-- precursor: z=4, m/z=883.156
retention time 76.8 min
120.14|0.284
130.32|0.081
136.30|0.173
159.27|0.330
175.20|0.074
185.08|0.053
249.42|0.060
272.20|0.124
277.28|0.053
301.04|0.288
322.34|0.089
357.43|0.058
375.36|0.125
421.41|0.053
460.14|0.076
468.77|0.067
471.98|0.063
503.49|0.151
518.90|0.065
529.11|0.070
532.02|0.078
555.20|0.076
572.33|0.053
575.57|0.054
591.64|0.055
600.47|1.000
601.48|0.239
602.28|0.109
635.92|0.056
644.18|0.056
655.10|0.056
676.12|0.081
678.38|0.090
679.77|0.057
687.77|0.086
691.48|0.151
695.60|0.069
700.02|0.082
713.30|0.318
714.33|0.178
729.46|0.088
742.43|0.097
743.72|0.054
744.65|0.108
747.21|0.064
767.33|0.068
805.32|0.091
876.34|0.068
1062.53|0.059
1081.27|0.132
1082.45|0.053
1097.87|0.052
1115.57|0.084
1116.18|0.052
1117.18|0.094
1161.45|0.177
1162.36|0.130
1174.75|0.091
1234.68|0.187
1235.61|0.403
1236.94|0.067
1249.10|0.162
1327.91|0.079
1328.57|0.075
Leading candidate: NREEFEMVFDGEPEHTNVC[Carbamidomethyl]FWYIPQSLR (99%)
Elemental formula: C158H225N41O48S2
Calculated mass: 3528.5867 Da
Explained intensity: 54%
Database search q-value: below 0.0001
Species: Mus musculus
Measured neutral mass: 3528.595 Da
Order taken from the database: N1-E6, V8-F9, G11-E12, P13-V18, S26-L27
Marked peaks: 120.14 = immonium F | 159.27 = immonium W | 175.20 = y1 | 301.04 = y5++ | 375.36 = y3 | 468.77 = b7++ | 503.49 = y4 | 532.02 = y8++ | 600.47 = y5 | 601.48 = y5 13C | 695.60 = y6-H2O | 713.30 = y6 | 714.33 = y6 13C | 742.43 = b12++ | 805.32 = b6 | 1062.53 = y8 | 1081.27 = b18++ | 1117.18 = y18++ | 1161.45 = b19++ | 1174.75 = y19++ | 1234.68 = b20++ | 1327.91 = b21++

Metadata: The material is from Mus musculus. Experimental condition: material: retina; genotype: RhoP23H/WT heterozygous; health: retinitis pigmentosa model (autosomal dominant). Protein digestion was performed with trypsin. For these measurements the instrument was Orbitrap Fusion Lumos and fragmentation was done by HCD. Fragment masses are of low resolution, good to about 0.5 m/z.